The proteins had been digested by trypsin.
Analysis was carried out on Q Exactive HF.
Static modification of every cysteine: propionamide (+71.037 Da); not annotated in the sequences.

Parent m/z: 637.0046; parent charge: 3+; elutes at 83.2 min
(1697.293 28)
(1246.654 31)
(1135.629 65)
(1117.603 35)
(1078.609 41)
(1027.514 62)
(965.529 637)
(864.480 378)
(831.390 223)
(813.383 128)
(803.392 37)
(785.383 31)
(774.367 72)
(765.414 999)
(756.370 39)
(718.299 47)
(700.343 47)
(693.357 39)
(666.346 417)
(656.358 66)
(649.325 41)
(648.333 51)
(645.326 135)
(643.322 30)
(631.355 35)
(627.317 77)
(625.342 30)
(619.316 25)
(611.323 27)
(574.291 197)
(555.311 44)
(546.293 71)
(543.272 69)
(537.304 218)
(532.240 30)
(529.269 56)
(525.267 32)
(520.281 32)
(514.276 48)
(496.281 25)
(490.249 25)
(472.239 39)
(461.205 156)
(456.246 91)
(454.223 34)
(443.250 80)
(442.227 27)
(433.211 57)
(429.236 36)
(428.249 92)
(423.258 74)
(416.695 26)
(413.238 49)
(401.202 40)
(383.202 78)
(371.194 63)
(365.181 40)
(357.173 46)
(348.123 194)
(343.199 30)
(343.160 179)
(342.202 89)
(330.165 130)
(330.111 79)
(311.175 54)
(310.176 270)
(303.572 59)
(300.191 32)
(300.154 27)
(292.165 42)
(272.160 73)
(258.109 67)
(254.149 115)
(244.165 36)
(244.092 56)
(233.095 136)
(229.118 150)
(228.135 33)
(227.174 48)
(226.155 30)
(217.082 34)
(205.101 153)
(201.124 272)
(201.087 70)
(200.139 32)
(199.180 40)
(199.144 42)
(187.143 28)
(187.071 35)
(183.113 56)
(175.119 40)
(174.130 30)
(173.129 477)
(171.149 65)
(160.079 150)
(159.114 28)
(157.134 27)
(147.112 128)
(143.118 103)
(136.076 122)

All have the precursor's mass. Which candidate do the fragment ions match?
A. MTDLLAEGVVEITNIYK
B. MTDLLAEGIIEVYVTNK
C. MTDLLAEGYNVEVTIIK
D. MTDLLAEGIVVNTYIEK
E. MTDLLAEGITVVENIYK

E, i.e. MTDLLAEGITVVENIYK.

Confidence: almost certain, 99%
Fragment matches:
147.112 y1
310.176 y2
423.258 y3
537.304 y4
666.346 y5
765.414 y6
864.480 y7
965.529 y8
1078.609 y9
1135.629 y10
233.095 b2
348.123 b3
461.205 b4
574.291 b5
645.326 b6
774.367 b7
831.390 b8
292.165 y2-18
520.281 y4-17
648.333 y5-18
649.325 y5-17
1246.654 y11-18
330.111 b3-18
627.317 b6-18
813.383 b8-18
1027.514 b10-18
205.101 a2
433.211 a4
546.293 a5
803.392 a8
171.149 internal-VV-28
173.129 internal-TV-28
183.113 internal-TV-18
187.071 internal-EG
199.144 internal-VV
199.180 internal-LL-28
200.139 internal-NI-28
201.087 internal-AE
201.124 internal-TV
217.082 internal-TD
227.174 internal-LL
228.135 internal-NI
229.118 internal-DL
244.092 internal-EN
254.149 internal-GIT-18
258.109 internal-AEG
272.160 internal-GIT
300.154 internal-EGI
300.191 internal-TVV
330.165 internal-TDL
342.202 internal-DLL
343.160 internal-VEN
357.173 internal-ENI
371.194 internal-LAEG
401.202 internal-EGIT
413.238 internal-DLLA
429.236 internal-TVVE
442.227 internal-VVEN
443.250 internal-TDLL
456.246 internal-VENI
136.076 immonium Y